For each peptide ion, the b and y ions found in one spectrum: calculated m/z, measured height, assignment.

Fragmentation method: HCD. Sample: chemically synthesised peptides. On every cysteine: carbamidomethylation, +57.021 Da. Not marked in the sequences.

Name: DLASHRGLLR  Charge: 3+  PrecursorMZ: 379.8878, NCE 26
```
    mass=511.815, height=2 = y9(2+)
    mass=458.309, height=2 = y4
    mass=455.272, height=100 = y8(2+)
    mass=419.754, height=21 = y7(2+)
    mass=376.238, height=3 = y6(2+)
    mass=307.708, height=1 = y5(2+)
    mass=229.118, height=5 = b2
    mass=175.119, height=3 = y1
```

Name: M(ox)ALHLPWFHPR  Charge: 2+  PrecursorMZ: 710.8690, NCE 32
```
    mass=1202.658, height=2 = y9
    mass=1149.566, height=1 = b9
    mass=1089.574, height=14 = y8
    mass=952.515, height=26 = y7
    mass=839.431, height=100 = y6
    mass=742.378, height=3 = y5
    mass=637.351, height=2 = y10(2+)
    mass=601.833, height=2 = y9(2+)
    mass=582.307, height=11 = b5
    mass=556.299, height=3 = y4
    mass=545.291, height=6 = y8(2+)
    mass=476.761, height=2 = y7(2+)
    mass=469.223, height=23 = b4
    mass=420.219, height=1 = y6(2+)
    mass=409.231, height=4 = y3
    mass=332.164, height=11 = b3
    mass=272.172, height=11 = y2
    mass=219.080, height=10 = b2
    mass=175.119, height=4 = y1
```

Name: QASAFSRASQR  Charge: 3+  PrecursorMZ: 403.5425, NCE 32
```
    mass=540.781, height=26 = y10(2+)
    mass=517.754, height=2 = b10(2+)
    mass=505.262, height=100 = y9(2+)
    mass=461.746, height=39 = y8(2+)
    mass=461.247, height=8 = y4
    mass=426.228, height=80 = y7(2+)
    mass=390.210, height=5 = y3
    mass=352.694, height=30 = y6(2+)
    mass=309.178, height=1 = y5(2+)
    mass=303.178, height=2 = y2
    mass=200.103, height=2 = b2
    mass=175.119, height=26 = y1
```

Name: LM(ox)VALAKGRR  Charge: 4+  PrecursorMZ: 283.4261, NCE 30
```
    mass=587.374, height=8 = y5
    mass=516.336, height=6 = y4
    mass=435.785, height=10 = y8(2+)
    mass=388.242, height=17 = y3
    mass=386.251, height=76 = y7(2+)
    mass=360.195, height=21 = b3
    mass=350.732, height=45 = y6(2+)
    mass=294.190, height=100 = y5(2+)
    mass=261.127, height=31 = b2
    mass=258.672, height=31 = y4(2+)
    mass=194.624, height=7 = y3(2+)
    mass=175.119, height=55 = y1
```

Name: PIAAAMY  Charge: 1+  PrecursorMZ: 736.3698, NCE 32
```
    mass=555.296, height=10 = b6
    mass=424.255, height=63 = b5
    mass=384.159, height=2 = y3
    mass=353.218, height=81 = b4
    mass=313.122, height=13 = y2
    mass=282.181, height=100 = b3
    mass=211.144, height=49 = b2
    mass=182.081, height=7 = y1
```

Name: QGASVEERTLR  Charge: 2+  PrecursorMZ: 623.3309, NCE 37
```
    mass=1117.596, height=4 = y10
    mass=1071.543, height=19 = b10
    mass=1060.575, height=4 = y9
    mass=989.537, height=11 = y8
    mass=958.459, height=11 = b9
    mass=902.505, height=4 = y7
    mass=857.411, height=6 = b8
    mass=803.437, height=8 = y6
    mass=674.394, height=12 = y5
    mass=559.302, height=15 = y10(2+)
    mass=545.352, height=14 = y4
    mass=536.275, height=8 = b10(2+)
    mass=530.791, height=11 = y9(2+)
    mass=495.272, height=10 = y8(2+)
    mass=451.756, height=7 = y7(2+)
    mass=402.222, height=3 = y6(2+)
    mass=389.251, height=26 = y3
    mass=344.156, height=7 = b4
    mass=337.701, height=33 = y5(2+)
    mass=288.203, height=11 = y2
    mass=257.124, height=22 = b3
    mass=186.087, height=29 = b2
    mass=175.119, height=100 = y1
```

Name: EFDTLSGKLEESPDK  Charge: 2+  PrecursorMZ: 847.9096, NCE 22
```
    mass=1336.627, height=12 = b12
    mass=1303.674, height=11 = y12
    mass=1249.595, height=65 = b11
    mass=1202.626, height=28 = y11
    mass=1120.552, height=14 = b10
    mass=1089.542, height=92 = y10
    mass=1002.510, height=46 = y9
    mass=817.394, height=28 = y7
    mass=783.388, height=40 = y14(2+)
    mass=709.854, height=37 = y13(2+)
    mass=704.310, height=9 = y6
    mass=693.309, height=12 = b6
    mass=652.341, height=79 = y12(2+)
    mass=606.277, height=27 = b5
    mass=575.267, height=26 = y5
    mass=493.193, height=26 = b4
    mass=446.225, height=100 = y4
    mass=359.193, height=67 = y3
    mass=147.113, height=25 = y1
```

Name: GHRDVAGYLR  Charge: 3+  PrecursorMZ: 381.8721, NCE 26
```
    mass=793.420, height=2 = y7
    mass=693.343, height=5 = b7
    mass=678.393, height=7 = y6
    mass=636.321, height=3 = b6
    mass=579.325, height=49 = y5
    mass=565.284, height=20 = b5
    mass=508.288, height=100 = y4
    mass=475.264, height=28 = y8(2+)
    mass=466.216, height=31 = b4
    mass=451.266, height=17 = y3
    mass=347.175, height=6 = b7(2+)
    mass=318.664, height=23 = b6(2+)
    mass=288.203, height=17 = y2
    mass=283.146, height=34 = b5(2+)
    mass=254.648, height=2 = y4(2+)
    mass=233.611, height=66 = b4(2+)
    mass=195.088, height=7 = b2
    mass=176.098, height=3 = b3(2+)
    mass=175.119, height=18 = y1
```

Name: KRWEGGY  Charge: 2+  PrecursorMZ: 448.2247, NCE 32
```
    mass=767.347, height=29 = y6
    mass=714.368, height=53 = b6
    mass=657.347, height=28 = b5
    mass=611.246, height=2 = y5
    mass=600.325, height=26 = b4
    mass=471.283, height=5 = b3
    mass=357.688, height=10 = b6(2+)
    mass=329.177, height=7 = b5(2+)
    mass=300.666, height=2 = b4(2+)
    mass=296.124, height=5 = y3
    mass=285.203, height=11 = b2
    mass=239.103, height=40 = y2
    mass=182.081, height=100 = y1
```

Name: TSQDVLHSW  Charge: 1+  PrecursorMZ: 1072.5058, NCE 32
```
    mass=868.416, height=40 = b8
    mass=781.384, height=52 = b7
    mass=644.325, height=21 = b6
    mass=641.341, height=8 = y5
    mass=542.272, height=25 = y4
    mass=531.241, height=36 = b5
    mass=432.173, height=42 = b4
    mass=429.188, height=100 = y3
    mass=292.129, height=12 = y2
```